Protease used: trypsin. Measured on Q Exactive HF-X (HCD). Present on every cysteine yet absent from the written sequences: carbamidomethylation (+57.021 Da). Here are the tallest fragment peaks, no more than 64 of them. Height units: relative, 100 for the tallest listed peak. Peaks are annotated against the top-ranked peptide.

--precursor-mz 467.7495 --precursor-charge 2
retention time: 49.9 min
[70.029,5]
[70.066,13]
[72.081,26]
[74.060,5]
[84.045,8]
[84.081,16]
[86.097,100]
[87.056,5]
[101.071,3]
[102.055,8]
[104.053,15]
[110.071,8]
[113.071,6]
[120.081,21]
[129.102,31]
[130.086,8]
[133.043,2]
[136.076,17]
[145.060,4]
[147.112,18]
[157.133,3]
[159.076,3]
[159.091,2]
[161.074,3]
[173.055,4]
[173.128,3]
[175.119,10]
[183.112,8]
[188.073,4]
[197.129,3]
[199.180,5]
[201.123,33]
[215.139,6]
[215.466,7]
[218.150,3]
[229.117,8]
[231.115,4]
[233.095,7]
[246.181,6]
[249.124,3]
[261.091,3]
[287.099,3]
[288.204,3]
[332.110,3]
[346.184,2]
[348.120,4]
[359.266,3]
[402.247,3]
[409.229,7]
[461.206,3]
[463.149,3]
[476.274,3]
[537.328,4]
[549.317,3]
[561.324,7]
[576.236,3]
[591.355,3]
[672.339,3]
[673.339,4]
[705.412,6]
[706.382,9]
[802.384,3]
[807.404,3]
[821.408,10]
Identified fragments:
m/z 72.08: Imm-V
m/z 74.06: Imm-T
m/z 84.08: Imm-K-NH3
m/z 86.10: Imm-L/I
m/z 104.05: Imm-M
m/z 129.10: y1-H2O
m/z 130.09: y1-NH3
m/z 147.11: y1
m/z 201.12: a2
m/z 229.12: b2
m/z 233.10: TM internal
m/z 246.18: y2
m/z 332.11: DDT internal
m/z 348.12: DTM internal
m/z 359.27: y3
m/z 461.21: DTML internal
m/z 463.15: DDTM internal
m/z 576.24: b5
m/z 591.36: y5
m/z 706.38: y6
m/z 821.41: y7
Suggested sequence: LDDTMLVK, probability 0.99
Mods: none
Molecular formula: C40H71N9O14S
Error: +0.4 ppm
Explained intensity: 58%
Bond coverage: 6 of 7
Precursor neutral mass: 933.484 Da
Order not fixed by the main ion series: T4-M5